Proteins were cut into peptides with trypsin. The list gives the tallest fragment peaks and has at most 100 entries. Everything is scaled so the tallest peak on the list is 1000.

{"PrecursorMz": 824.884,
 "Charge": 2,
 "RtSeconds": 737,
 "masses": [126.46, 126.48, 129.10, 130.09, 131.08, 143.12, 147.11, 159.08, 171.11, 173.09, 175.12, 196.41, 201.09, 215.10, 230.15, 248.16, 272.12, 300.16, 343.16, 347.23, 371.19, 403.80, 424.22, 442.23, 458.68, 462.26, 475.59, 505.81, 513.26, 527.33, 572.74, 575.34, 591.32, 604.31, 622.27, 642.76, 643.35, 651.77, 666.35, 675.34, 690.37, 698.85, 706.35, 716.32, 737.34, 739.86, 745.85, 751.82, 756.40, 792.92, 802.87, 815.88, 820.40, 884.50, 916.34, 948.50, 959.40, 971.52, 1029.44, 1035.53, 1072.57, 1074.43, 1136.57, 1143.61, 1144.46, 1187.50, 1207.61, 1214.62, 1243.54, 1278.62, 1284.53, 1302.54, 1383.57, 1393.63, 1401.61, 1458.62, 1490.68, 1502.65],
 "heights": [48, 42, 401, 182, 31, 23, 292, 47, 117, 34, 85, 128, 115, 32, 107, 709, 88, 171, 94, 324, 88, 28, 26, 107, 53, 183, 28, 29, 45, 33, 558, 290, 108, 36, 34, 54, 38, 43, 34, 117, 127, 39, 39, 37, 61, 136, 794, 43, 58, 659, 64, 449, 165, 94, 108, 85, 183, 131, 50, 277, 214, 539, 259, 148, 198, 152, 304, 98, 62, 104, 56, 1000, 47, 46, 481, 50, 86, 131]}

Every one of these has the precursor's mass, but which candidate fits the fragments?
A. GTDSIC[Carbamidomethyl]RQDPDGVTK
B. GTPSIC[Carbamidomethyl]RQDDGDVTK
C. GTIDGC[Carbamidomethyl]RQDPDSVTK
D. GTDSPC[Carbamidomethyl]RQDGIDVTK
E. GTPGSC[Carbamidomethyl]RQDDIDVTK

E. b and y ions matched: 11 for A, 15 for B, 11 for C, 15 for D and 19 for E.

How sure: 99%
Peak annotations: 1302.54 b12+, 745.85 y13++, 248.16 y2+, 1074.43 b10+, 1401.61 b13+, 815.88 p-H2O++, 129.10 y1-H2O+, 347.23 y3+, 147.11 y1+, 575.34 y5+, 462.26 y4+, 959.40 b9+, 130.09 y1-NH3+, 1187.50 b11+, 1502.65 b14+, 690.37 y6+, 230.15 y2-H2O+, 343.16 int. TPGS, 1490.68 y13+, 737.34 y13-NH3++, 1284.53 b12-H2O+, 159.08 b2+, 1393.63 y12+, 751.82 b14++, 651.77 b12++, 716.32 b7+, 215.10 int. DV, 131.08 a2+